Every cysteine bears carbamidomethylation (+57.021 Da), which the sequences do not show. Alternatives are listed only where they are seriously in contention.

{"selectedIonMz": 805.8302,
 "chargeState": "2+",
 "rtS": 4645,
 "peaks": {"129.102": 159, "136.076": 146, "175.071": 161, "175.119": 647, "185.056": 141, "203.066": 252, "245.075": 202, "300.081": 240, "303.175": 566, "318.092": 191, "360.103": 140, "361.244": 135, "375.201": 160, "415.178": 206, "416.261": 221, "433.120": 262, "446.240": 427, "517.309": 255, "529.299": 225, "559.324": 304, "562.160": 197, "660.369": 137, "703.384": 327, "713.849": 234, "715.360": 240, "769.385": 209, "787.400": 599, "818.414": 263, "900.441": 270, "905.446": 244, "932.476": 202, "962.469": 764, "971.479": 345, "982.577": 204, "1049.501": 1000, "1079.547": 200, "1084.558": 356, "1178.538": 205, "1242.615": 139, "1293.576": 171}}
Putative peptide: DSDDESGSDWTIGAR (confident)
Formula: C64H95N19O30
Matched intensity: 57%
Cleavages seen: 12 of 14
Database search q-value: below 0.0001
Observed mass: 1609.646 Da
Residues whose order the peaks leave open: D1-S2, G13-A14
Peak labels:
a2 175.071
y1 175.119
b2-H2O 185.056
b2 203.066
internal DE 245.075
b3-H2O 300.081
y3 303.175
b3 318.092
internal DDE 360.103
y4 416.261
b4 433.120
y5 517.309
b5 562.160
y6 703.384
y7 818.414
y8 905.446
y9 962.469
y10 1049.501
y11 1178.538
y12 1293.576
Probably co-isolated: AVDEIIAANPDQVEK, charge 2, m/z 806.41; its peaks: b4 415.178, y6 715.360, y8 900.441, y9 971.479, y10 1084.558

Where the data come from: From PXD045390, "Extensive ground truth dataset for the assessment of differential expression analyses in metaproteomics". enzyme=trypsin. Which instrument and fragmentation? Orbitrap Exploris 480 and HCD.